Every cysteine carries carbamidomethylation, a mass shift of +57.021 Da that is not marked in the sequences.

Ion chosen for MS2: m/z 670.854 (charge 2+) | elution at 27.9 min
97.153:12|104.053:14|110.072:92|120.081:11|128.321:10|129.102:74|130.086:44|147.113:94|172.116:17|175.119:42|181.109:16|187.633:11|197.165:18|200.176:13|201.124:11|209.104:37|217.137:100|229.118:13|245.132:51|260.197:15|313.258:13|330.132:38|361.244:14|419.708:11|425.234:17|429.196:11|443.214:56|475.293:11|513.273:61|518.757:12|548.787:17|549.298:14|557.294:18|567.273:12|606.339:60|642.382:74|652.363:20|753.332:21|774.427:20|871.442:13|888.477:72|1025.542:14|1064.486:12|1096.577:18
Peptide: MLAHNGEINTLK (prob. 99%)
PTMs: none | Elemental formula: C57H97N17O18S | Monoisotopic mass: 1339.6918 Da | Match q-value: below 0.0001 | Protein match: Glutamate synthase [NADPH] large chain (Pden_0488, A1AZA6) | Species: Paracoccus denitrificans | Neutral mass: 1339.693 Da
Interpreted peaks: 217.137 a2, 147.113 y1, 110.072 imm(H), 129.102 y1-H2O, 888.477 y8, 513.273 y9++, 245.132 b2, 130.086 y1-NH3, 209.104 int(AH), 753.332 b7, 774.427 y7, 1096.577 y10, 548.787 y10++, 181.109 int(AH-CO), 260.197 y2, 361.244 y3, 104.053 imm(M), 1025.542 y9, 871.442 y8-NH3, 567.273 b5, 1064.486 b10-NH3, 475.293 y4

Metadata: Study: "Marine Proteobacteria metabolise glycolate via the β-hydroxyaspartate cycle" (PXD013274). The sample derives from Paracoccus denitrificans PD1222. Conditions of this sample: strain: PD1222; material: cells; time: mid-exponential phase; extract: SDS lysate, tryptic peptides (SP3). Protease used: trypsin. MS used: Q Exactive.